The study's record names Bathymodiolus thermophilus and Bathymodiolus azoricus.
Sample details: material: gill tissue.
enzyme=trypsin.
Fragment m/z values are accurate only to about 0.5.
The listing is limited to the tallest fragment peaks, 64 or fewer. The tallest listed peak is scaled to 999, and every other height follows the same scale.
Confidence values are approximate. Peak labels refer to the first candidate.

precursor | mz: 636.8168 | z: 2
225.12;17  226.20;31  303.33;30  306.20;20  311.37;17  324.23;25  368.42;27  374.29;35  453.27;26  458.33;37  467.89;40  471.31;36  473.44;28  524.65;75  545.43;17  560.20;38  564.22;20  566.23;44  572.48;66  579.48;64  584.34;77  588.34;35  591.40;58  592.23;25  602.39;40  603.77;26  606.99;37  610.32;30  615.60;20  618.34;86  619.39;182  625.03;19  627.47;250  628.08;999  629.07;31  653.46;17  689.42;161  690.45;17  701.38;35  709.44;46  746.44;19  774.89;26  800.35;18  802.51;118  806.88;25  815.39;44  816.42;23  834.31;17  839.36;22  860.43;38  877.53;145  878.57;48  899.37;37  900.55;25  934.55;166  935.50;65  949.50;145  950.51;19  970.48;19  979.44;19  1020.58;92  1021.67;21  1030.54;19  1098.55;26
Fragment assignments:
303.33  y3
374.29  y4
473.44  y5
602.39  y6
689.42  y7
802.51  y8
949.50  y9
1020.58  y10
579.48  y11^2+
324.23  b3
471.31  b4
899.37  b8
970.48  b9
1098.55  b11
306.20  b3-H2O
453.27  b4-H2O
566.23  b5-H2O
225.12  a2
628.08  parent-H2O^2+
690.45  y7 isotope
900.55  b8 isotope
950.51  y9 isotope
1021.67  y10 isotope
Possible sequences:
#1 N(deam)HAFISEVAAGR (confidence 99%)
Mods: deamidation on N1
Calculated mass: 1271.6258 Da
Precursor error: -5.3 ppm
Bonds covered: 10 of 11
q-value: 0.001
Observed mass: 1271.619 Da